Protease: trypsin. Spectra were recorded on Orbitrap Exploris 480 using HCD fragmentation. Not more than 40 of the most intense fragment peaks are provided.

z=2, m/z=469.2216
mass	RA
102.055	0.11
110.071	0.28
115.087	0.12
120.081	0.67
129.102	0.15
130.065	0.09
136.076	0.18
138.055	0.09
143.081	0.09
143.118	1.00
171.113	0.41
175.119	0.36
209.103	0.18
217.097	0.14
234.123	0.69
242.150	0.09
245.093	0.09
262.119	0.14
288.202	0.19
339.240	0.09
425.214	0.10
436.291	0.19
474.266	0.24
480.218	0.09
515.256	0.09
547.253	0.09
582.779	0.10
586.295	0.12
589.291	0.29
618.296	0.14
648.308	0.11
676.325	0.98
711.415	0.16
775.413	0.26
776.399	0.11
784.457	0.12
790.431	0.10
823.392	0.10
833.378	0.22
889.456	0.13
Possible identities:
1. NFSDGEIR	99%
Calculated monoisotopic mass: 936.4301 Da; Precursor error: -1.6 ppm; Share of listed intensity explained: 43%; Observed mass: 936.429 Da
Labelled peaks: imm. E 102.06 | imm. F 120.08 | y1 175.12 | a2 234.12 | b2-NH3 245.09 | b2 262.12 | y2 288.20 | y4 474.27 | y5 589.29 | y6 676.33 | y7 823.39